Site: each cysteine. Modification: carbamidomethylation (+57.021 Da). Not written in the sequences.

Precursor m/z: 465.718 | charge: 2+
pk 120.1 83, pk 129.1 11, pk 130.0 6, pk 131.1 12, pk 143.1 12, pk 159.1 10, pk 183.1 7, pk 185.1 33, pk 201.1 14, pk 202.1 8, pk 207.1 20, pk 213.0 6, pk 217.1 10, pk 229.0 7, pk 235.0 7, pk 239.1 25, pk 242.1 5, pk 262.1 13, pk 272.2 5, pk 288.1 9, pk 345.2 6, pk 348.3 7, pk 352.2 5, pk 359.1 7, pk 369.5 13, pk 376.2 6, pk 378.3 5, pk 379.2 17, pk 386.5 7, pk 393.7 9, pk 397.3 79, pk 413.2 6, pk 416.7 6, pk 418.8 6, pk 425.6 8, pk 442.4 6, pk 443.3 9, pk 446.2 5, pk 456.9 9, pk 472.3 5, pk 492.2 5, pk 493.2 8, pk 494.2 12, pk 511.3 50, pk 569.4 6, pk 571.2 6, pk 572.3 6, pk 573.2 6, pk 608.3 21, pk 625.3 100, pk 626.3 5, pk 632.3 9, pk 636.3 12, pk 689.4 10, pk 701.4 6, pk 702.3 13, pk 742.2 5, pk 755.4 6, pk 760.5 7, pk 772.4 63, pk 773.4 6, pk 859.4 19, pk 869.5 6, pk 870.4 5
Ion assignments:
- 185.1: y1
- 397.3: y3
- 511.3: y4
- 625.3: y5
- 772.4: y6
- 859.4: y7
- 159.1: b2
- 379.2: y3-18
- 493.2: y4-18
- 494.2: y4-17
- 608.3: y5-17
- 755.4: y6-17
- 288.1: b3-18
- 131.1: a2
- 456.9: precursor-18^2
- 120.1: immonium F
- 626.3: y5+i
- 773.4: y6+i
Call: ASFNNPDR[Label:13C(6)15N(4)], near certain, 99%
Molecular formula: C32[13C]6H57N9[15N]4O14
Backbone bonds with an ion: 6 of 7
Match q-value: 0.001
Source protein: UV excision repair protein RAD23 homolog B (RAD23B, P54727)
Species: Homo sapiens
Measured neutral mass: 929.421 Da
Order not shown by the fragments: P6-D7

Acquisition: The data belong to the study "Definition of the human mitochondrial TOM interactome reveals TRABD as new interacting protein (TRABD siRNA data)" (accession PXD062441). Species sampled: Homo sapiens. Experimental condition: strain: HEK293 Flp-In T-REx; material: whole cell lysate; medium: SILAC DMEM high glucose with 10% dialyzed FBS; time: 72 h after siRNA transfection; silac mix: TRABD siRNA versus non-targeting siRNA. Protease: trypsin. MS instrument: Orbitrap Ascend | fragmentation: HCD. Fragment masses are of low resolution, good to about 0.5 m/z.